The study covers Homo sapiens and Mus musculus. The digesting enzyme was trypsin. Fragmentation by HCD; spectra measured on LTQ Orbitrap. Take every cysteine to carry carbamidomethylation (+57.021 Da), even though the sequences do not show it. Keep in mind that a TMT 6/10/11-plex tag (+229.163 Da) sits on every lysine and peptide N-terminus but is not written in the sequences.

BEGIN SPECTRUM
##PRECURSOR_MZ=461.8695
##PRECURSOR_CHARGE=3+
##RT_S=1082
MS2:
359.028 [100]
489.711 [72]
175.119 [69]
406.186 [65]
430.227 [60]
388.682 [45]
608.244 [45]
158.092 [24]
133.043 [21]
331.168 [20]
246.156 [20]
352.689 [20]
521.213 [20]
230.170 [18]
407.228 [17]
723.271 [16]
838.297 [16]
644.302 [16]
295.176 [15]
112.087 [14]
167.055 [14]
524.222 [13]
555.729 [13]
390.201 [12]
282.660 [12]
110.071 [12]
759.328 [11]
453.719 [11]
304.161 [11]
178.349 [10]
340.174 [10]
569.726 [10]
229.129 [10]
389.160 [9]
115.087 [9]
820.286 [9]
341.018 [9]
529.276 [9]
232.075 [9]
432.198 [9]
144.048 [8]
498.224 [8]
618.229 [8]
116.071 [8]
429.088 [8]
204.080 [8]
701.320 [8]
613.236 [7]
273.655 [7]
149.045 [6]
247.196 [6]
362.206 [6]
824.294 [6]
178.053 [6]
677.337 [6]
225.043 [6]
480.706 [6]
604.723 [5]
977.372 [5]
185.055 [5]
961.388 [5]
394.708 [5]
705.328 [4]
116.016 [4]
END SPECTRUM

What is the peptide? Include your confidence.
CRDDSDCAR
Reliability: 99%
Close rivals: none in contention

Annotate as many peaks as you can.
Imm-R-NH3 (112.087), Imm-C(cam) (133.043), y1-NH3+ (158.092), y1+ (175.119), int(CA-CO) (204.080), y2-NH3+ (229.129), intact tag (230.170), int(CA) (232.075), y2+ (246.156), b2++ (273.655), b3++ (331.168), a1+ (362.206), b4++ (388.682), y3-NH3+ (389.160), b1+ (390.201), y3+ (406.186), b5++ (432.198), b6-H2O++ (480.706), b6++ (489.711), y4+ (521.213), b2-NH3+ (529.276), b7++ (569.726), y5+ (608.244), b3-NH3+ (644.302), y6+ (723.271), b4-NH3+ (759.328), y7-H2O+ (820.286), y7+ (838.297), b6-NH3+ (961.388), y8-NH3+ (977.372)

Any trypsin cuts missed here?
Uncut after R2; total 1.